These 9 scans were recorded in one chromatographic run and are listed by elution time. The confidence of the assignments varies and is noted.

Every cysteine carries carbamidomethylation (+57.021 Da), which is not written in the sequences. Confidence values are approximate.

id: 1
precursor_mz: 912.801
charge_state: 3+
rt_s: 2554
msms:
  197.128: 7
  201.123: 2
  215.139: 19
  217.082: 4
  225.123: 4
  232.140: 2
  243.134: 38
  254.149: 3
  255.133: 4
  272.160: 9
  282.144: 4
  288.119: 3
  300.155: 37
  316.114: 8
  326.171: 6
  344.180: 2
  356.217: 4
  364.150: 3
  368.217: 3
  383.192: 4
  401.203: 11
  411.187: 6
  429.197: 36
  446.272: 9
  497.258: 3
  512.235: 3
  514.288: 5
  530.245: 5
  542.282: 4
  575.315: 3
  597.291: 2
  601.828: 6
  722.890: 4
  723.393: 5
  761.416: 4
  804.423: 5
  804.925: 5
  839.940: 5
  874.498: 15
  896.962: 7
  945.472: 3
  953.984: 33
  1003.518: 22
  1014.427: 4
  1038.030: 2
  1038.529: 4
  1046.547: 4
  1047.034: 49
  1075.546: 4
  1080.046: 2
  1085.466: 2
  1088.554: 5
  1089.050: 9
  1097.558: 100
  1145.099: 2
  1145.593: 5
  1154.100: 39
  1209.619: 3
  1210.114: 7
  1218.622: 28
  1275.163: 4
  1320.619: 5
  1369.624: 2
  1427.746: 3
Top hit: GEIEITSVNNAYLERGDLSVETLGR with an M+1 precursor
Match confidence: near certain
Modified residues: none
Elemental formula: C116H191N33O43
Share of listed intensity explained: 90%
Species: Roseburia intestinalis
Order taken from the database: G1-E2, L13-E14, G16-D17, S19-V20, T22-L23, G24-R25
Interpreted peaks: int(IT-H2O) 197.128, int(LS) 201.123, int(IT) 215.139, int(EI-H2O) 225.123, y2 232.140, int(EI) 243.134, a3 272.160, b3-H2O 282.144, b3 300.155, int(EIT-H2O) 326.171, int(EIT) 344.180, int(IEI) 356.217, a4 401.203, b4-H2O 411.187, b4 429.197, y4 446.272, a5 514.288, b5 542.282, y5 575.315, y11^2 601.828, y13^2 722.890, y13^2 M+1 723.393, y7 761.416, y14^2 804.423, y14^2 M+1 804.925, y15^2 839.940, y8 874.498, y16^2 896.962, y17-NH3^2 945.472, y17^2 953.984, y18^2 1003.518, y19-H2O^2 1038.030, y19-NH3^2 1038.529, y10 1046.547, y19^2 1047.034, y20-H2O^2 1088.554, y20-NH3^2 1089.050, y20^2 1097.558, y21-H2O^2 1145.099, y21-NH3^2 1145.593, y21^2 1154.100, y22-H2O^2 1209.619, y22-NH3^2 1210.114, y22^2 1218.622, y23^2 1275.163, y13-NH3 1427.746

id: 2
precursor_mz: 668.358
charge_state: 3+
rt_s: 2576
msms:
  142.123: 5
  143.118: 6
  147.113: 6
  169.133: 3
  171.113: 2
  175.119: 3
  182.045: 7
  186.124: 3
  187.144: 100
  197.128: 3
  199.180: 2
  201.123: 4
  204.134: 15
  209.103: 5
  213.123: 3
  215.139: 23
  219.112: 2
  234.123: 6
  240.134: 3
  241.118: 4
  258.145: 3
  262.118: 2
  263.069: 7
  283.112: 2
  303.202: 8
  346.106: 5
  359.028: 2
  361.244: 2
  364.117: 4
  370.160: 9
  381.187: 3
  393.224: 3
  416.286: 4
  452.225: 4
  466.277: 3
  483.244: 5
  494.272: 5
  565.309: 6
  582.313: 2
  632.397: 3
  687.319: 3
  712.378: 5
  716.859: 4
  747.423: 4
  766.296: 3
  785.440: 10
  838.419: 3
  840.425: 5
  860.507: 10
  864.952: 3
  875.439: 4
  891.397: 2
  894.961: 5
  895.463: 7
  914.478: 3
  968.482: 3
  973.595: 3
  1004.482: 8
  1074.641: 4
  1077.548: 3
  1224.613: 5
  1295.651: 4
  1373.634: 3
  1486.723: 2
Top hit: TILSGVHAFYEPE(me)ELVGK
Match confidence: toss-up
Next best: TILSGVHAFYEPEE(me)LVGK - toss-up
Interpreted peaks (top candidate): y1 147.113, y2-H2O 186.124, a2 187.144, b2-H2O 197.128, int(LS) 201.123, y2 204.134, int(HA) 209.103, int(PE(me)-CO) 213.123, b2 215.139, int(AF) 219.112, int(LSG-H2O) 240.134, int(PE(me)) 241.118, int(LSG) 258.145, y3 303.202, int(EPE(me)) 370.160, int(SGVH) 381.187, y7^2 393.224, y4 416.286, int(PE(me)EL) 483.244, int(PE(me)ELV) 582.313, y12^2 716.859, y7 785.440, y15^2 838.419, y16^2 894.961, y16^2 M+1 895.463, y8 914.478, y9 1077.548, y10 1224.613, y11 1295.651

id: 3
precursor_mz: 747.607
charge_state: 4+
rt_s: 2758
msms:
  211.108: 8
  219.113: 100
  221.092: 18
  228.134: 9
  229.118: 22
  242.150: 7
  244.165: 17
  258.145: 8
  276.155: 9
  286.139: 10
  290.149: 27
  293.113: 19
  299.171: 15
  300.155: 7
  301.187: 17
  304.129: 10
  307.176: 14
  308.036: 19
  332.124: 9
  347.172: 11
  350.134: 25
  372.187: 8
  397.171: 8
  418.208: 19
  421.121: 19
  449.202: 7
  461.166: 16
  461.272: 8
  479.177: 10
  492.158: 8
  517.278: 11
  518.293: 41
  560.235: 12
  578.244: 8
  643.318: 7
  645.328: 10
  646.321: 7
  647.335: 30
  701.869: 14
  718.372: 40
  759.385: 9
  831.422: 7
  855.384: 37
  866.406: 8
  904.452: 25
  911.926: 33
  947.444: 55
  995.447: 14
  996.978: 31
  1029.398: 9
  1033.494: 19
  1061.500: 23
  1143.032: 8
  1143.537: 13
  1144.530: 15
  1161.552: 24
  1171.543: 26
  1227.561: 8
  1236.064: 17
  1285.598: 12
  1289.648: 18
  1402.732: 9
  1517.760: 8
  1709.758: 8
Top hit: no reliable match

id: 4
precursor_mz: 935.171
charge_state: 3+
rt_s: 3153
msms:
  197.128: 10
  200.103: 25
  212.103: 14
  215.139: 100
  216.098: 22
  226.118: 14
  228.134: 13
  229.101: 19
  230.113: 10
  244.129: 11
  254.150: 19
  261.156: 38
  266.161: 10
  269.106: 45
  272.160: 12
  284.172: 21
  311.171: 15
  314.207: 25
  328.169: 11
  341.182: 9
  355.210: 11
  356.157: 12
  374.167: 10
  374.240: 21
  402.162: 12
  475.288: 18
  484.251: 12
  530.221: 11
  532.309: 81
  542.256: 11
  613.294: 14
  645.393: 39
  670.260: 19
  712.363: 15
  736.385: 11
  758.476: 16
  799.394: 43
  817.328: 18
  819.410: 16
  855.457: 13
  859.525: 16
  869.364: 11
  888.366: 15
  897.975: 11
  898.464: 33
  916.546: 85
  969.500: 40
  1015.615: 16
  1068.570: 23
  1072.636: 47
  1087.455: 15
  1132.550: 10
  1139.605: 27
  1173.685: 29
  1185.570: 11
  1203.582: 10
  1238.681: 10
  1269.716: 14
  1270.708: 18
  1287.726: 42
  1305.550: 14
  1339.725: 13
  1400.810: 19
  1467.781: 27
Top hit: TLVSGTQSVSDGAAQLNTGVGTLIGTLNK with an M+1 precursor
Match confidence: near certain
Modified residues: none
Elemental formula: C118H204N34O44
Share of listed intensity explained: 58%
Species: Roseburia intestinalis
Order taken from the database: T1-L2, S4-G12, A14-Q15, N28-K29
Interpreted peaks: b2-H2O 197.128, int(AQ) 200.103, int(TQ-H2O) 212.103, b2 215.139, int(QS) 216.098, int(LN) 228.134, int(TQ) 230.113, y2-NH3 244.129, int(GTL-H2O) 254.150, y2 261.156, int(GTL) 272.160, b3 314.207, int(SGTQ) 374.167, y3 374.240, y4 475.288, y5 532.309, y6 645.393, y7 758.476, b9-H2O 855.457, y8 859.525, y9 916.546, y10 1015.615, y11 1072.636, b12 1132.550, y12 1173.685, b13-H2O 1185.570, b13 1203.582, y13-H2O 1269.716, y13-NH3 1270.708, y13 1287.726, y14 1400.810

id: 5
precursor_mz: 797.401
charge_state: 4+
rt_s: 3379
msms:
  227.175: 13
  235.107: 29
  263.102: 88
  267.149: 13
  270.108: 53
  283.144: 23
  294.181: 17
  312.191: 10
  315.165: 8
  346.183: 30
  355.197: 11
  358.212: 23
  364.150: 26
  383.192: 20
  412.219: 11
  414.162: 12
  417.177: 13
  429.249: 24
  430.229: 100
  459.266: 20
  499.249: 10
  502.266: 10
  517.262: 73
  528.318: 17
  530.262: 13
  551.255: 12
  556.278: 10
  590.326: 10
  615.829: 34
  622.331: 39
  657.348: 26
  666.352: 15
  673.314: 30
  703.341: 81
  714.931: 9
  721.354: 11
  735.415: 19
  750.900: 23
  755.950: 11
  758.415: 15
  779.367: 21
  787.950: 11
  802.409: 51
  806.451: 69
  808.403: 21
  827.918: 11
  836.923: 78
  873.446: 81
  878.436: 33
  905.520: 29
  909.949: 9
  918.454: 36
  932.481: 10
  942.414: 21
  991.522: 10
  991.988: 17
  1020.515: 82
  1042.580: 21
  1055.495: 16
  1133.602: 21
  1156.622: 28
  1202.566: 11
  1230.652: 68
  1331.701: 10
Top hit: ISASDAQPGDLFFYGN(deam)GSSINHVAIYIGGGR with an M+2 precursor
Match confidence: very likely
Modified residues: deamidation on N16
Elemental formula: C142H210N38O46
Share of listed intensity explained: 34%
Order taken from the database: I1-Q7, P8-D10, G15-N16, G17-I20, G28-R31
Interpreted peaks: int(PGD) 270.108, int(SIN) 315.165, y4 346.183, int(PGDL) 383.192, y5 459.266, int(PGDLF) 530.262, y6 622.331, b7 673.314, y7 735.415, y15^2 750.900, y8 806.451, y17-H2O^2 827.918, y17^2 836.923, y9 905.520, y18-NH3^2 909.949, y18^2 918.454, b10 942.414, y19^2 991.988, y10 1042.580, b11 1055.495, y11 1156.622, b12 1202.566

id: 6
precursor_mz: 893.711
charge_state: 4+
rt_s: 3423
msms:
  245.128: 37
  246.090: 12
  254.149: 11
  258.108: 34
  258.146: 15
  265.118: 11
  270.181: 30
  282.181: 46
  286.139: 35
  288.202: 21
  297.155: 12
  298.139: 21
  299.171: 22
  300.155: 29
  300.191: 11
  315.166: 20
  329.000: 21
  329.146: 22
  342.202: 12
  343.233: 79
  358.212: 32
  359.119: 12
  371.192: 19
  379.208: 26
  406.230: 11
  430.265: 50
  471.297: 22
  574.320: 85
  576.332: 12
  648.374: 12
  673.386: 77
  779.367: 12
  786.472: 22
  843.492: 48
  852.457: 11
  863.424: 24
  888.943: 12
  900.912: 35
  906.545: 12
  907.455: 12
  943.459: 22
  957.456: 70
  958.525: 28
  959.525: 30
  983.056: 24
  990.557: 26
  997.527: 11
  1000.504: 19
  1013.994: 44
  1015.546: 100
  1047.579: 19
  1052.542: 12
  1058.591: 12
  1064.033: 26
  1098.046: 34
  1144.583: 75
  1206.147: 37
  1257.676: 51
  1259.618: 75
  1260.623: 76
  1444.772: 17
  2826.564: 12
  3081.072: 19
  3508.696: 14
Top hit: ADVNGKM(ox)EFEQKYPFLLVSVLEGDGIVGSSPVK with an M+3 precursor
Match confidence: very likely
Modified residues: oxidation on M7
Elemental formula: C161H254N38O51S
Share of listed intensity explained: 63%
Order taken from the database: A1-V3, N4-F15, V18-V20, G28-S29, P31-K33
Interpreted peaks: int(PF) 245.128, int(EQ) 258.108, a3 258.146, int(GIV) 270.181, int(LVS-H2O) 282.181, b3 286.139, int(LEG) 300.155, int(LVS) 300.191, int(DVN) 329.146, int(VLE) 342.202, y3 343.233, int(PFL) 358.212, int(EGDG) 359.119, int(SSPV) 371.192, y4 430.265, int(PFLL) 471.297, y6 574.320, y7 673.386, y8 786.472, y9 843.492, b15^2 900.912, b16^2 957.456, y10 958.525, y10 M+1 959.525, y11-H2O 997.527, b17^2 1013.994, y11 1015.546, b19-H2O^2 1098.046, y12 1144.583, y13 1257.676

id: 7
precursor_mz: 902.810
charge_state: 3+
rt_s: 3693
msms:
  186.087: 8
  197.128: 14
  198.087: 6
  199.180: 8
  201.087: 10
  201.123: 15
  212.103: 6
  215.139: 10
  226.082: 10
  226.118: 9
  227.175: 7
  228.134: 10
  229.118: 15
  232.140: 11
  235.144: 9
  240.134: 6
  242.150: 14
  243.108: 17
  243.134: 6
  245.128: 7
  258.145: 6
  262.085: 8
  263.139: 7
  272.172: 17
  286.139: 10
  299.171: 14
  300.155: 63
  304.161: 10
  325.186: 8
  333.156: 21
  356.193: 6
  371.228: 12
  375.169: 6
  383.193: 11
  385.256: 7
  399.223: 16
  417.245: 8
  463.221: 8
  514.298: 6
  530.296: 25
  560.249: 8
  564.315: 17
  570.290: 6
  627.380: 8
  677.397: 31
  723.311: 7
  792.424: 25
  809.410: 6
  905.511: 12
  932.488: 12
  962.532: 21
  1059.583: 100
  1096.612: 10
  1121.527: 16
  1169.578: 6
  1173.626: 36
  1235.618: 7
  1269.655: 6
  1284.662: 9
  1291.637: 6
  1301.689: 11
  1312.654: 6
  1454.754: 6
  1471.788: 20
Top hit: VAEVYGGM(ox)LNAIGLQNPGIDLFIER with an M+1 precursor
Match confidence: near certain
Modified residues: oxidation on M8
Elemental formula: C121H193N31O37S
Share of listed intensity explained: 74%
Species: Roseburia intestinalis
Order taken from the database: V1-E3, Y5-A11, E24-R25
Interpreted peaks: int(NA) 186.087, int(AE) 201.087, int(EV-CO) 201.123, int(NP) 212.103, int(IE-CO) 215.139, int(LN) 228.134, int(EV) 229.118, int(VY-CO) 235.144, int(LQ) 242.150, int(QN) 243.108, int(IE) 243.134, int(GGM(ox)) 262.085, int(VY) 263.139, int(GID) 286.139, int(LNA) 299.171, b3 300.155, y2 304.161, int(LQN) 356.193, a4 371.228, int(M(ox)LN) 375.169, int(PGID) 383.193, b4 399.223, y3 417.245, int(AEVY) 463.221, y9^2 530.296, y4 564.315, y5 677.397, y6 792.424, y7 905.511, y8 962.532, y9 1059.583, b11 1121.527, y10 1173.626, y11-NH3 1284.662, b13 1291.637, y11 1301.689, y13-NH3 1454.754, y13 1471.788

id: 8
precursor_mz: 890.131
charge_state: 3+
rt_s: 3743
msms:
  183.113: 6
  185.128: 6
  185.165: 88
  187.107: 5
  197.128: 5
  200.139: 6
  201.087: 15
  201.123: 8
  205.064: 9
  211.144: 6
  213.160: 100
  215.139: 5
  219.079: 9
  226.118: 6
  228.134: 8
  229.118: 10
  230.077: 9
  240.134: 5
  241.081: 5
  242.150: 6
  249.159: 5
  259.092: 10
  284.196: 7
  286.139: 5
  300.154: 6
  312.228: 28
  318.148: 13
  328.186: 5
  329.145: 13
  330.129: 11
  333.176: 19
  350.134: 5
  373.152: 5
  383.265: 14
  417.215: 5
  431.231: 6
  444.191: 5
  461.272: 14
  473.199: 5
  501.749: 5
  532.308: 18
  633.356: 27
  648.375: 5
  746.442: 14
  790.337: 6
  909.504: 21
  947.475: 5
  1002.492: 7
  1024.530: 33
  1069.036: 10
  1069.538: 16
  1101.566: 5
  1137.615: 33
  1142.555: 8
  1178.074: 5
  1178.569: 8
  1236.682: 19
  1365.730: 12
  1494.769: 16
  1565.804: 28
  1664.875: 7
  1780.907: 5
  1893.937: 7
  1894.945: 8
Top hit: VIVAM(ox)GSVNDVAEEVIDYLTAKGEK with an M+2 precursor
Match confidence: near certain
Modified residues: oxidation on M5
Elemental formula: C116H192N28O41S
Share of listed intensity explained: 88%
Species: Roseburia intestinalis
Order taken from the database: V1-I2, G6-V8, N9-D10, G23-K25
Interpreted peaks: a2 185.165, int(SV) 187.107, int(LT-H2O) 197.128, int(AK) 200.139, int(AE) 201.087, int(EV-CO) 201.123, int(M(ox)G) 205.064, b2 213.160, int(LT) 215.139, int(AM(ox)) 219.079, int(EV) 229.118, int(ND) 230.077, int(EE-H2O) 241.081, int(EE) 259.092, int(IVA) 284.196, int(DVA) 286.139, int(VAE) 300.154, b3 312.228, int(VAM(ox)) 318.148, int(VID) 328.186, int(VND) 329.145, int(AEE) 330.129, y3 333.176, b4 383.265, int(IVAM(ox)) 431.231, y4 461.272, y5 532.308, y6 633.356, y7 746.442, y8 909.504, y17^2 947.475, b10 1002.492, y9 1024.530, y20^2 1069.036, y20^2 M+1 1069.538, b11 1101.566, y10 1137.615, y21^2 1142.555, y22^2 1178.074, y22^2 M+1 1178.569, y11 1236.682, y12 1365.730, y13 1494.769, y14 1565.804, y15 1664.875, y17 1893.937, y17 M+1 1894.945

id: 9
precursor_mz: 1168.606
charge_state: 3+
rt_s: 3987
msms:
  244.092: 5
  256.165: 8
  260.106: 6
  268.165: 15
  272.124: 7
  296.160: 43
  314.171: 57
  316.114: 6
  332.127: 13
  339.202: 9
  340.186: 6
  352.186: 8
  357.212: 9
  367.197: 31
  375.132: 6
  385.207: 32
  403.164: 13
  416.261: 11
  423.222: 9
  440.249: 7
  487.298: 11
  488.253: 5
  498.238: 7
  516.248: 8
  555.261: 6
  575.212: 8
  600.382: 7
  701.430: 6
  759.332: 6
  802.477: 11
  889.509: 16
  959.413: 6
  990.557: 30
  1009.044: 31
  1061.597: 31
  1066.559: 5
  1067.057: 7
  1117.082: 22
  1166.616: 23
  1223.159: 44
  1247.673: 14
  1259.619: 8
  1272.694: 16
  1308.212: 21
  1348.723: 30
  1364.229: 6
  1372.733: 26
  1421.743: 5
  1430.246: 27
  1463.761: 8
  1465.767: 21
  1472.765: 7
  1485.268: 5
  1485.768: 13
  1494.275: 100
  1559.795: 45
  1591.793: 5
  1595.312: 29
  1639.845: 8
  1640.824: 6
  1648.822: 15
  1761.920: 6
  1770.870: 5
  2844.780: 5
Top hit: EALAMGADEAVLVTDRVLGGADTWATSTTIAGALR with an M+1 precursor
Match confidence: near certain
Modified residues: none
Elemental formula: C150H248N42O52S
Share of listed intensity explained: 88%
Species: Roseburia intestinalis
Order taken from the database: E1-L3, R16-V17, G20-A21, G32-R35
Interpreted peaks: int(GAD) 244.092, int(ALA) 256.165, int(AMG) 260.106, b3-H2O 296.160, b3 314.171, int(ADE) 316.114, a4 357.212, b4-H2O 367.197, int(MGAD) 375.132, b4 385.207, int(DTW) 403.164, y4 416.261, y5 487.298, a5 488.253, b5-H2O 498.238, b5 516.248, b6-H2O 555.261, y6 600.382, y7 701.430, b8 759.332, y8 802.477, y9 889.509, b10 959.413, y10 990.557, y20^2 1009.044, y11 1061.597, y21^2 1066.559, y21^2 M+1 1067.057, y22^2 1117.082, y23^2 1166.616, y24^2 1223.159, y12 1247.673, y25^2 1272.694, y26^2 1308.212, y13 1348.723, y27-NH3^2 1364.229, y27^2 1372.733, y28-NH3^2 1421.743, y28^2 1430.246, y14 1463.761, y29^2 1465.767, y30-H2O^2 1485.268, y30-NH3^2 1485.768, y30^2 1494.275, y31^2 1559.795, y16 1591.793, y32^2 1595.312, y17 1648.822, y18 1761.920

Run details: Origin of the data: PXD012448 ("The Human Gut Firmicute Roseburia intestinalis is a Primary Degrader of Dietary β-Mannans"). The sample derives from Roseburia intestinalis L1-82. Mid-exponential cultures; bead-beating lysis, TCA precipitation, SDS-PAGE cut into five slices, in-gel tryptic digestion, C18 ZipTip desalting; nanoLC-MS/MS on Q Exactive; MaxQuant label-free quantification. The sample: strain: L1-82; genome: PRJNA30005; medium: YCFA with 0.5% glucose; time: mid-exponential phase. The protease here was trypsin. Peptides were fragmented with HCD and the spectra were recorded on Q Exactive.